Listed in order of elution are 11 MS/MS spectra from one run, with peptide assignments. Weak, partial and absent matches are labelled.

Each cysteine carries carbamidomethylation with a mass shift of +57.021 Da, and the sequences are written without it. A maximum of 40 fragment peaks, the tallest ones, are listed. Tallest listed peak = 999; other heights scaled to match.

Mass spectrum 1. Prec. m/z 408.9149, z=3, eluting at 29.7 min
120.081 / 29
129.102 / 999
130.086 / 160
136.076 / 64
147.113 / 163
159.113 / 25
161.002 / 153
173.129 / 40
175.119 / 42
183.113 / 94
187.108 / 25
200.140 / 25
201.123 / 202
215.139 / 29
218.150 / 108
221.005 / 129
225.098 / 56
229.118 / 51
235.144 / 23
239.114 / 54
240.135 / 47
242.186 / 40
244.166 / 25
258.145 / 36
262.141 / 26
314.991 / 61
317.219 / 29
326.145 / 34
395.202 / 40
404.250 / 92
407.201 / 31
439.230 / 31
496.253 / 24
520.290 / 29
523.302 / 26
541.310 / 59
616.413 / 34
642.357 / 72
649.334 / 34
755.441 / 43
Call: LKEVLTHSVAK
Conf.: very high, 99%
Precursor mass error: -0.7 ppm
Backbone bonds with an ion: 8 of 10
Identified fragments:
120.081 / 29 ?
129.102 / 999 y1-H2O
130.086 / 160 y1-NH3
136.076 / 64 ?
147.113 / 163 y1
159.113 / 25 y3(2+)
161.002 / 153 ?
173.129 / 40 ?
175.119 / 42 ?
183.113 / 94 ?
187.108 / 25 ?
200.140 / 25 y2-H2O
201.123 / 202 y2-NH3
215.139 / 29 ?
218.150 / 108 y2
221.005 / 129 ?
225.098 / 56 ?
229.118 / 51 ?
235.144 / 23 ?
239.114 / 54 ?
240.135 / 47 SVA-H2O internal
242.186 / 40 b2
244.166 / 25 ?
258.145 / 36 SVA internal
262.141 / 26 ?
314.991 / 61 ?
317.219 / 29 y3
326.145 / 34 THS internal
395.202 / 40 HSVA internal
404.250 / 92 y4
407.201 / 31 ?
439.230 / 31 LTHS internal
496.253 / 24 ?
520.290 / 29 ?
523.302 / 26 y5-H2O
541.310 / 59 y5
616.413 / 34 ?
642.357 / 72 y6
649.334 / 34 ?
755.441 / 43 y7

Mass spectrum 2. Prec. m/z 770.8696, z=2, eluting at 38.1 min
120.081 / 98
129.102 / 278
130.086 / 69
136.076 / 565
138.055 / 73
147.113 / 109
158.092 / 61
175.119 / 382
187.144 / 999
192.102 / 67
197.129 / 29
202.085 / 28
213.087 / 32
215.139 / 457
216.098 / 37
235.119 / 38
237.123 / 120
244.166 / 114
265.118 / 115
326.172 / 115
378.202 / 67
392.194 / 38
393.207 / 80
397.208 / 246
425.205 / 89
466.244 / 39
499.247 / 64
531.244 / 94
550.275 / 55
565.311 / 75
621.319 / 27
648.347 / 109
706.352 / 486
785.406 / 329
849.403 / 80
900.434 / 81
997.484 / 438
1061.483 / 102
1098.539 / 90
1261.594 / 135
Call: TIYTPDHM(+15.99)VQYR with an M+1 precursor
Conf.: very high, 98%
Backbone bonds with an ion: 7 of 11
Identified fragments:
120.081 / 98 ?
129.102 / 278 ?
130.086 / 69 ?
136.076 / 565 imm Y
138.055 / 73 ?
147.113 / 109 ?
158.092 / 61 y1-NH3
175.119 / 382 y1
187.144 / 999 a2
192.102 / 67 ?
197.129 / 29 b2-H2O
202.085 / 28 ?
213.087 / 32 PD internal
215.139 / 457 b2
216.098 / 37 ?
235.119 / 38 ?
237.123 / 120 YT-CO internal
244.166 / 114 ?
265.118 / 115 YT internal
326.172 / 115 ?
378.202 / 67 b3
392.194 / 38 ?
393.207 / 80 y6-CH4SO(2+)
397.208 / 246 ?
425.205 / 89 y6(2+)
466.244 / 39 y3
499.247 / 64 y8-CH4SO(2+)
531.244 / 94 y8(2+)
550.275 / 55 ?
565.311 / 75 y4
621.319 / 27 ?
648.347 / 109 y5-CH4SO
706.352 / 486 ?
785.406 / 329 y6-CH4SO
849.403 / 80 y6
900.434 / 81 y7-CH4SO
997.484 / 438 y8-CH4SO
1061.483 / 102 y8
1098.539 / 90 y9-CH4SO
1261.594 / 135 y10-CH4SO

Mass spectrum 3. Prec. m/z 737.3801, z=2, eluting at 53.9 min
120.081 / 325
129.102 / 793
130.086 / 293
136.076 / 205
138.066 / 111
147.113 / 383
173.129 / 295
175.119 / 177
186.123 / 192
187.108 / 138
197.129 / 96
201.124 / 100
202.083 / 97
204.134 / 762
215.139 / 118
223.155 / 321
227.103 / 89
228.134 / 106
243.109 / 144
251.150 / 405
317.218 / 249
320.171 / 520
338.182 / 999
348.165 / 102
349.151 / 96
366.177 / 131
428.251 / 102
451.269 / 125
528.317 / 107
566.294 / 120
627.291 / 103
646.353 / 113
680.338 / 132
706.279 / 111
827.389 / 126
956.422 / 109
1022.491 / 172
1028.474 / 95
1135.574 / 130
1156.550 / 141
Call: SLHLDNFSNQIGK with an M+1 precursor
Conf.: very high, 99%
Backbone bonds with an ion: 10 of 12
Identified fragments:
120.081 / 325 imm F
129.102 / 793 y1-H2O
130.086 / 293 y1-NH3
136.076 / 205 ?
138.066 / 111 ?
147.113 / 383 y1
173.129 / 295 a2
175.119 / 177 ?
186.123 / 192 y2-H2O
187.108 / 138 y2-NH3
197.129 / 96 ?
201.124 / 100 b2
202.083 / 97 SN internal
204.134 / 762 y2
215.139 / 118 ?
223.155 / 321 LH-CO internal
227.103 / 89 ?
228.134 / 106 ?
243.109 / 144 NQ internal
251.150 / 405 LH internal
317.218 / 249 y3
320.171 / 520 b3-H2O
338.182 / 999 b3
348.165 / 102 ?
349.151 / 96 NFS internal
366.177 / 131 HLD internal
428.251 / 102 y4-NH3
451.269 / 125 b4
528.317 / 107 ?
566.294 / 120 b5
627.291 / 103 ?
646.353 / 113 y6
680.338 / 132 b6
706.279 / 111 ?
827.389 / 126 ?
956.422 / 109 ?
1022.491 / 172 y9
1028.474 / 95 b9
1135.574 / 130 y10
1156.550 / 141 b10

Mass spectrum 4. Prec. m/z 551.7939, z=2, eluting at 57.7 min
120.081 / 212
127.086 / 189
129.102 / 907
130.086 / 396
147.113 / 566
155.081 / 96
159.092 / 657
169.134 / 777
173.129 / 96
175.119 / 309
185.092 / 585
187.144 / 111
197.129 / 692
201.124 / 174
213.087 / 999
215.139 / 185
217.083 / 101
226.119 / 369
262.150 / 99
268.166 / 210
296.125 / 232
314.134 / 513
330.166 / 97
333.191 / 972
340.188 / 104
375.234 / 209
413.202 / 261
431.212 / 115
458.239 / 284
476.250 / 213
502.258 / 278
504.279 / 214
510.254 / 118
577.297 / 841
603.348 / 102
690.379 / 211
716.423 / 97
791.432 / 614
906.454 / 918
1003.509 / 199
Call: VPDTITE(+14.02)WK
Conf.: high, 90%
Precursor mass error: +2.4 ppm
Backbone bonds with an ion: 8 of 8
Protein's organism: Bos taurus
Identified fragments:
120.081 / 212 ?
127.086 / 189 ?
129.102 / 907 y1-H2O
130.086 / 396 y1-NH3
147.113 / 566 y1
155.081 / 96 ?
159.092 / 657 imm W
169.134 / 777 a2
173.129 / 96 ?
175.119 / 309 ?
185.092 / 585 PD-CO internal
187.144 / 111 TI-CO internal
197.129 / 692 b2
201.124 / 174 ?
213.087 / 999 PD internal
215.139 / 185 TI internal
217.083 / 101 DT internal
226.119 / 369 ?
262.150 / 99 ?
268.166 / 210 ?
296.125 / 232 PDT-H2O internal
314.134 / 513 PDT internal
330.166 / 97 DTI internal
333.191 / 972 y2
340.188 / 104 ?
375.234 / 209 ?
413.202 / 261 b4
431.212 / 115 DTIT internal
458.239 / 284 y3-H2O
476.250 / 213 y3
502.258 / 278 y8(2+)
504.279 / 214 ?
510.254 / 118 ?
577.297 / 841 y4
603.348 / 102 ?
690.379 / 211 y5
716.423 / 97 ?
791.432 / 614 y6
906.454 / 918 y7
1003.509 / 199 y8

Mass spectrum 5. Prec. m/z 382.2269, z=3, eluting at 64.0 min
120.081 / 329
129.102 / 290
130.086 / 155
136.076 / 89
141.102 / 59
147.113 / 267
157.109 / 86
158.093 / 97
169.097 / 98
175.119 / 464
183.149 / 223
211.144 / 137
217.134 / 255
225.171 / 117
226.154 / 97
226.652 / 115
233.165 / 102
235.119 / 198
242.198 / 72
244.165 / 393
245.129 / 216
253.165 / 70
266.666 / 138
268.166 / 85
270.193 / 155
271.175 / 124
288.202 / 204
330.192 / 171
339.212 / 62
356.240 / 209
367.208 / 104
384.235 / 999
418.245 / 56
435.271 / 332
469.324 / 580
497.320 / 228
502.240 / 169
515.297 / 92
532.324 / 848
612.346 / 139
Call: RINIDPFLR with an M+1 precursor
Conf.: very high, 99%
Backbone bonds with an ion: 7 of 8
Identified fragments:
120.081 / 329 imm F
129.102 / 290 ?
130.086 / 155 ?
136.076 / 89 ?
141.102 / 59 ?
147.113 / 267 ?
157.109 / 86 y1-H2O
158.093 / 97 y1-NH3
169.097 / 98 ?
175.119 / 464 y1
183.149 / 223 ?
211.144 / 137 ?
217.134 / 255 PF-CO internal
225.171 / 117 ?
226.154 / 97 ?
226.652 / 115 ?
233.165 / 102 ?
235.119 / 198 ?
242.198 / 72 a2
244.165 / 393 ?
245.129 / 216 PF internal
253.165 / 70 b2-NH3
266.666 / 138 y4(2+)
268.166 / 85 ?
270.193 / 155 b2
271.175 / 124 y2-NH3
288.202 / 204 y2
330.192 / 171 ?
339.212 / 62 ?
356.240 / 209 a3
367.208 / 104 b3-NH3
384.235 / 999 b3
418.245 / 56 y3-NH3
435.271 / 332 y3
469.324 / 580 a4
497.320 / 228 b4
502.240 / 169 ?
515.297 / 92 y4-NH3
532.324 / 848 y4
612.346 / 139 b5

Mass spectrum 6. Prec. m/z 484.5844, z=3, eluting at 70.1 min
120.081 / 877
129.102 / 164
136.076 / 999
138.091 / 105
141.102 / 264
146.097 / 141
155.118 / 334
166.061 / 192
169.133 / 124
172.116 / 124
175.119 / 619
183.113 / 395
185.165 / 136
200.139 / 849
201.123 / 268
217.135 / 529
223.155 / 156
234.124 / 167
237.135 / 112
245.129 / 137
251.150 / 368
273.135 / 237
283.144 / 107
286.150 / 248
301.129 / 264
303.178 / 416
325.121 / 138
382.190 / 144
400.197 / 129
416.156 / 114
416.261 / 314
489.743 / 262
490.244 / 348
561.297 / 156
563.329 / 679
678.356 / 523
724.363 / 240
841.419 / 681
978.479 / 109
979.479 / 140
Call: NLMLHYDFLQR with an M+2 precursor
Conf.: very high, 99%
Backbone bonds with an ion: 7 of 10
Identified fragments:
120.081 / 877 imm F
129.102 / 164 ?
136.076 / 999 imm Y
138.091 / 105 ?
141.102 / 264 ?
146.097 / 141 ?
155.118 / 334 ?
166.061 / 192 ?
169.133 / 124 ?
172.116 / 124 ?
175.119 / 619 y1
183.113 / 395 ?
185.165 / 136 ?
200.139 / 849 a2
201.123 / 268 ?
217.135 / 529 ?
223.155 / 156 LH-CO internal
234.124 / 167 ?
237.135 / 112 ?
245.129 / 137 ?
251.150 / 368 LH internal
273.135 / 237 HY-CO internal
283.144 / 107 ?
286.150 / 248 y2-NH3
301.129 / 264 HY internal
303.178 / 416 y2
325.121 / 138 ?
382.190 / 144 MLH internal
400.197 / 129 ?
416.156 / 114 HYD internal
416.261 / 314 y3
489.743 / 262 y7(2+)
490.244 / 348 y7(2+) isotope
561.297 / 156 ?
563.329 / 679 y4
678.356 / 523 y5
724.363 / 240 ?
841.419 / 681 y6
978.479 / 109 y7
979.479 / 140 y7 isotope

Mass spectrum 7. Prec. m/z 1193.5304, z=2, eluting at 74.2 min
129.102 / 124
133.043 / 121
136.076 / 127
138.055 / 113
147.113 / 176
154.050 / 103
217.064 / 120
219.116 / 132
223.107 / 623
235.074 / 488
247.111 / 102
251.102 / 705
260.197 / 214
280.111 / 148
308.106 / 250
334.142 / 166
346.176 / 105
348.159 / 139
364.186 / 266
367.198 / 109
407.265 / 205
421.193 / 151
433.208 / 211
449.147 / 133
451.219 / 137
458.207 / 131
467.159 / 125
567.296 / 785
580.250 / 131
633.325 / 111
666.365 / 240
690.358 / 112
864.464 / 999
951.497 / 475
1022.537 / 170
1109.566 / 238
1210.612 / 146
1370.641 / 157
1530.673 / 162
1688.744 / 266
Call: SYLSM(+15.99)VGTCCTSASPTVCFLK with an M+1 precursor
Conf.: very high, 99%
Backbone bonds with an ion: 16 of 20
Identified fragments:
129.102 / 124 y1-H2O
133.043 / 121 imm C(cam)
136.076 / 127 imm Y
138.055 / 113 ?
147.113 / 176 y1
154.050 / 103 ?
217.064 / 120 SM(+15.99)-H2O internal
219.116 / 132 M(+15.99)V-CO internal
223.107 / 623 a2
235.074 / 488 SM(+15.99) internal
247.111 / 102 M(+15.99)V internal
251.102 / 705 b2
260.197 / 214 y2
280.111 / 148 CF-CO internal
308.106 / 250 CF internal
334.142 / 166 SM(+15.99)V internal
346.176 / 105 b3-H2O
348.159 / 139 LSM(+15.99) internal
364.186 / 266 b3
367.198 / 109 ?
407.265 / 205 y3
421.193 / 151 CFL internal
433.208 / 211 b4-H2O
449.147 / 133 ?
451.219 / 137 b4
458.207 / 131 PTVC internal
467.159 / 125 ?
567.296 / 785 y4
580.250 / 131 ?
633.325 / 111 b6-CH4SO
666.365 / 240 y5
690.358 / 112 ?
864.464 / 999 y7
951.497 / 475 y8
1022.537 / 170 y9
1109.566 / 238 y10
1210.612 / 146 y11
1370.641 / 157 y12
1530.673 / 162 y13
1688.744 / 266 y15

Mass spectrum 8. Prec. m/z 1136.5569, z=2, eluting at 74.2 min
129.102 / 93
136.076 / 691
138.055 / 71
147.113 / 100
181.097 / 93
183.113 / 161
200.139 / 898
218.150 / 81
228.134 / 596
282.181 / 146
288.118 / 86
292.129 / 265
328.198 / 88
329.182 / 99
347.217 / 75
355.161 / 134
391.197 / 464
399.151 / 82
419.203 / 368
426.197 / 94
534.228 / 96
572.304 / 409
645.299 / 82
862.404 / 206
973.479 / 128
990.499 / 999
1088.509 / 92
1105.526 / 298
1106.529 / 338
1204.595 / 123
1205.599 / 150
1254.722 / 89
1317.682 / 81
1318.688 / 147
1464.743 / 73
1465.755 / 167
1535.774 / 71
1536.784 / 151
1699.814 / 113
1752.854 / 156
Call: NLYQSEAFLVDFRDPEQAK with an M+2 precursor
Conf.: moderate, 75%
Alternatives: NLYQ(+0.98)SEAFLVDFRDPEQAK with an M+1 precursor [very low, 20%]
The 1 Da shift has two readings: isotope or deamidation.
Identified fragments for the first candidate:
129.102 / 93 y1-H2O
136.076 / 691 imm Y
138.055 / 71 ?
147.113 / 100 y1
181.097 / 93 ?
183.113 / 161 ?
200.139 / 898 a2
218.150 / 81 y2
228.134 / 596 b2
282.181 / 146 ?
288.118 / 86 SEA internal
292.129 / 265 YQ internal
328.198 / 88 y3-H2O
329.182 / 99 y3-NH3
347.217 / 75 ?
355.161 / 134 PEQ internal
391.197 / 464 b3
399.151 / 82 ?
419.203 / 368 DFR internal
426.197 / 94 PEQA internal
534.228 / 96 DFRD internal
572.304 / 409 y5
645.299 / 82 ?
862.404 / 206 ?
973.479 / 128 y8-NH3
990.499 / 999 y8
1088.509 / 92 y9-NH3
1105.526 / 298 y9
1106.529 / 338 y9 isotope
1204.595 / 123 y10
1205.599 / 150 y10 isotope
1254.722 / 89 ?
1317.682 / 81 y11
1318.688 / 147 y11 isotope
1464.743 / 73 y12
1465.755 / 167 y12 isotope
1535.774 / 71 y13
1536.784 / 151 y13 isotope
1699.814 / 113 ?
1752.854 / 156 ?

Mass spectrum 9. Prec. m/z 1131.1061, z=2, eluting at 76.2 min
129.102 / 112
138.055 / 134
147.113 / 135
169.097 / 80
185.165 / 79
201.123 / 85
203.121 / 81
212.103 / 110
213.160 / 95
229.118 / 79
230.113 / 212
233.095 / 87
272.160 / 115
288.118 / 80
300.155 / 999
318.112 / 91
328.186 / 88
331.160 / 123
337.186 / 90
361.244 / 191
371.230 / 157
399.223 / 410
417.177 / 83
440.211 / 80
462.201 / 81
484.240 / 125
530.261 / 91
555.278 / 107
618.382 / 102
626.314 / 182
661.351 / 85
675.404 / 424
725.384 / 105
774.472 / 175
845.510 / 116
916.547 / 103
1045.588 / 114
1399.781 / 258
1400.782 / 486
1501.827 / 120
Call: AEVVMTQTPASVEAAVGGTVTIK with an M+2 precursor
Conf.: very high, 99%
Backbone bonds with an ion: 12 of 22
Identified fragments:
129.102 / 112 y1-H2O
138.055 / 134 ?
147.113 / 135 y1
169.097 / 80 PA internal
185.165 / 79 ?
201.123 / 85 TV internal
203.121 / 81 ?
212.103 / 110 TQ-H2O internal
213.160 / 95 ?
229.118 / 79 EV internal
230.113 / 212 TQ internal
233.095 / 87 MT internal
272.160 / 115 a3
288.118 / 80 ?
300.155 / 999 b3
318.112 / 91 ?
328.186 / 88 EVV internal
331.160 / 123 TQT internal
337.186 / 90 ?
361.244 / 191 y3
371.230 / 157 a4
399.223 / 410 b4
417.177 / 83 ?
440.211 / 80 ?
462.201 / 81 MTQT internal
484.240 / 125 PASVE internal
530.261 / 91 b5
555.278 / 107 PASVEA internal
618.382 / 102 y6
626.314 / 182 ?
661.351 / 85 ?
675.404 / 424 y7
725.384 / 105 ?
774.472 / 175 y8
845.510 / 116 y9
916.547 / 103 y10
1045.588 / 114 y11
1399.781 / 258 y15
1400.782 / 486 y15 isotope
1501.827 / 120 ?

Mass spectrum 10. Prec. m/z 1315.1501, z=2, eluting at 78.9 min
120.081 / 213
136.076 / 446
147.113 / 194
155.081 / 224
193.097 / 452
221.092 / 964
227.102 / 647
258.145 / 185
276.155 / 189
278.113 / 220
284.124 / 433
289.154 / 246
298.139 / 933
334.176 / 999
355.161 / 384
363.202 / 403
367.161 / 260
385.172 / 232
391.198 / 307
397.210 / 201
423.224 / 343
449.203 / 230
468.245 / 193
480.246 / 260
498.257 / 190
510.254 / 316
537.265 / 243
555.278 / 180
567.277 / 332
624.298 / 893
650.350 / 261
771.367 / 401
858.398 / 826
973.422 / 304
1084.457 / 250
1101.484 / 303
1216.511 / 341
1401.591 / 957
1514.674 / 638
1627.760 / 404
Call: GYILGPEASIILGQDQDSFGGSFEK with an M+1 precursor
Conf.: very high, 99%
Backbone bonds with an ion: 16 of 24
Identified fragments:
120.081 / 213 imm F
136.076 / 446 imm Y
147.113 / 194 y1
155.081 / 224 GP internal
193.097 / 452 a2
221.092 / 964 b2
227.102 / 647 PE internal
258.145 / 185 y2-H2O
276.155 / 189 y2
278.113 / 220 ?
284.124 / 433 GPE internal
289.154 / 246 ?
298.139 / 933 PEA internal
334.176 / 999 b3
355.161 / 384 GPEA internal
363.202 / 403 ?
367.161 / 260 ?
385.172 / 232 PEAS internal
391.198 / 307 ?
397.210 / 201 LGPE internal
423.224 / 343 y3
449.203 / 230 ?
468.245 / 193 ?
480.246 / 260 ?
498.257 / 190 PEASI internal
510.254 / 316 y4
537.265 / 243 ?
555.278 / 180 ?
567.277 / 332 y5
624.298 / 893 y6
650.350 / 261 ?
771.367 / 401 y7
858.398 / 826 y8
973.422 / 304 y9
1084.457 / 250 y10-NH3
1101.484 / 303 y10
1216.511 / 341 y11
1401.591 / 957 y13
1514.674 / 638 y14
1627.760 / 404 y15

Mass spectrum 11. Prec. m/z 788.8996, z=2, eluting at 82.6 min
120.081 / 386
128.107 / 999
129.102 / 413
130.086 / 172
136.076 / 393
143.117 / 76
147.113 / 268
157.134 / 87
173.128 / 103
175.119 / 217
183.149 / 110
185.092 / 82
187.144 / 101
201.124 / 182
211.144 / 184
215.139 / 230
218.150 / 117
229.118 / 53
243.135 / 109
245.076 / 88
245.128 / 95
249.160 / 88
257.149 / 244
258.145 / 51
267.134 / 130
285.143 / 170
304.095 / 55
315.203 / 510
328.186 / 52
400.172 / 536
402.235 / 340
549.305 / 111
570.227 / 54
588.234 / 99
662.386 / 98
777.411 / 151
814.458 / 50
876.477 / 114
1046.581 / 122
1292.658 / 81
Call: (+42.01)-LEDMGLVDLFSPAK
Conf.: high, 85%
Alternatives: something unlisted [very low, 15%]
Precursor mass error: -0.5 ppm
Backbone bonds with an ion: 12 of 13
Identified fragments:
120.081 / 386 imm F
128.107 / 999 a1
129.102 / 413 y1-H2O
130.086 / 172 y1-NH3
136.076 / 393 ?
143.117 / 76 ?
147.113 / 268 y1
157.134 / 87 ?
173.128 / 103 ?
175.119 / 217 ?
183.149 / 110 ?
185.092 / 82 SP internal
187.144 / 101 ?
201.124 / 182 y2-NH3
211.144 / 184 ?
215.139 / 230 ?
218.150 / 117 y2
229.118 / 53 DL internal
243.135 / 109 ?
245.076 / 88 ED internal
245.128 / 95 ?
249.160 / 88 ?
257.149 / 244 a2
258.145 / 51 ?
267.134 / 130 b2-H2O
285.143 / 170 b2
304.095 / 55 DMG internal
315.203 / 510 y3
328.186 / 52 LVD internal
400.172 / 536 b3
402.235 / 340 y4
549.305 / 111 y5
570.227 / 54 b5-H2O
588.234 / 99 b5
662.386 / 98 y6
777.411 / 151 y7
814.458 / 50 ?
876.477 / 114 y8
1046.581 / 122 y10
1292.658 / 81 y12

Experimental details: Peptides were generated by digestion with trypsin. Instrument for these spectra: Q Exactive.